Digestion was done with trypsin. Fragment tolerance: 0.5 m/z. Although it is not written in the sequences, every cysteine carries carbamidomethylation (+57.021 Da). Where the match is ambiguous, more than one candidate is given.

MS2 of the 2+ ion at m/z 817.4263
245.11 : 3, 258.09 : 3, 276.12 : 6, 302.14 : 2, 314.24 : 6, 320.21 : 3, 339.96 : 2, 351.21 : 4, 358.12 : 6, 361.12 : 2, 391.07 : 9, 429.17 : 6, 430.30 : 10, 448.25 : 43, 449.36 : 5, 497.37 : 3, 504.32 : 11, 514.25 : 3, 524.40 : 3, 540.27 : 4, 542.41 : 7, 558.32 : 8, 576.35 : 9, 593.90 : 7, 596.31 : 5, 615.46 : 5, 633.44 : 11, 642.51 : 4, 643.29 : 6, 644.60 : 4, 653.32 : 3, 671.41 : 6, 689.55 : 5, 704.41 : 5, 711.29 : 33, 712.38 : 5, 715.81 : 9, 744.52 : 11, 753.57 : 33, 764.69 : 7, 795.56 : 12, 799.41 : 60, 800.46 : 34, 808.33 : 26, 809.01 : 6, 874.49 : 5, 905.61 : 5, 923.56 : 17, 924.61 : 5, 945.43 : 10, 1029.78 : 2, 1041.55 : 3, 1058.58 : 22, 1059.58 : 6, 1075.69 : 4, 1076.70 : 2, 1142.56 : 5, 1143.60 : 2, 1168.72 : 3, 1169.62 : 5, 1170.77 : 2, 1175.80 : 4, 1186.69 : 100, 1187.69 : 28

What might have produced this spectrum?
TSNRHDYALKPFGK (0.99)

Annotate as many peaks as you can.
351.21 y3
430.30 y4-H2O
448.25 y4
449.36 y4 13C
558.32 y5-H2O
576.35 y5
596.31 b5
633.44 b11-H2O²⁺
671.41 y6-H2O
689.55 y6
711.29 b6
712.38 b6 13C
715.81 b12²⁺
744.52 b13²⁺
808.33 precursor-H2O²⁺
874.49 b7
923.56 y8
924.61 y8 13C
945.43 b8
1041.55 b9-NH3
1058.58 b9
1059.58 b9 13C
1168.72 b10-H2O
1169.62 b10-NH3
1170.77 b10-NH3 13C
1186.69 b10
1187.69 b10 13C

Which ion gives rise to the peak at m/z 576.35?
m/z 576.35 is y5: the last 5 residues (KPFGK), charge 1+.

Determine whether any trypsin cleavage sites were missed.
n = 1; after R4.

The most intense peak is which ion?
Ion b10 is the peak at m/z 1186.69: the first 10 residues (TSNRHDYALK), charge 1+.